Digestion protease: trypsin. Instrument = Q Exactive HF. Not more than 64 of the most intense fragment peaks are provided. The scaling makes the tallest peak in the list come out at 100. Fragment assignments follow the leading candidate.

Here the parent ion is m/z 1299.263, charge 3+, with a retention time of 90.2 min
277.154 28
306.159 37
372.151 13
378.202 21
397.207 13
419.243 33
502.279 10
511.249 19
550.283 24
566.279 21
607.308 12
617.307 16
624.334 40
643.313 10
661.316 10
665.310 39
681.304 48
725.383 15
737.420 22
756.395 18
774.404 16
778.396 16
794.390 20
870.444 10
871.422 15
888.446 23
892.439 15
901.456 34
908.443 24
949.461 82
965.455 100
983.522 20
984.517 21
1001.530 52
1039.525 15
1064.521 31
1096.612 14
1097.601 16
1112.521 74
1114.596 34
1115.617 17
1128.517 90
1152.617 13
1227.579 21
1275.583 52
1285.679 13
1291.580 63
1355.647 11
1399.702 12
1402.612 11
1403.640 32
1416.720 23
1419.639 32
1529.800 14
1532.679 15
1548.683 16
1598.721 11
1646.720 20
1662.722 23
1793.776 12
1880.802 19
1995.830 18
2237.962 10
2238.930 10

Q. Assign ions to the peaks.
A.
306.159 → y2
419.243 → y3
566.279 → y4
681.304 → y5
794.390 → y6
965.455 → y8
1128.517 → y9
1291.580 → y10
1419.639 → y11
1548.683 → y12
1662.722 → y13
1793.776 → y14
1880.802 → y15
1995.830 → y16
277.154 → b2
378.202 → b3
661.316 → b6
774.404 → b7
888.446 → b8
1001.530 → b9
1285.679 → b12
1416.720 → b13
1529.800 → b14
502.279 → y4-64
617.307 → y5-64
901.456 → y8-64
1064.521 → y9-64
1227.579 → y10-64
1355.647 → y11-64
1402.612 → y11-17
1598.721 → y13-64
643.313 → b6-18
756.395 → b7-18
870.444 → b8-18
871.422 → b8-17
983.522 → b9-18
1096.612 → b10-18
1399.702 → b13-17
372.151 → internal-NEQ
397.207 → internal-PEGL
511.249 → internal-PEGLN
624.334 → internal-PEGLNI
984.517 → b9-18 iso1

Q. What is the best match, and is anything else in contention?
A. IYTPEGLNILGNMIEGNADSMNEQYYGNIDM(+15.99)LMR
Conf.: very likely, 90%
Next best: IYTPEGLNILGNMIEGNADSM(+15.99)NEQYYGNIDMLMR (long shot, 5%)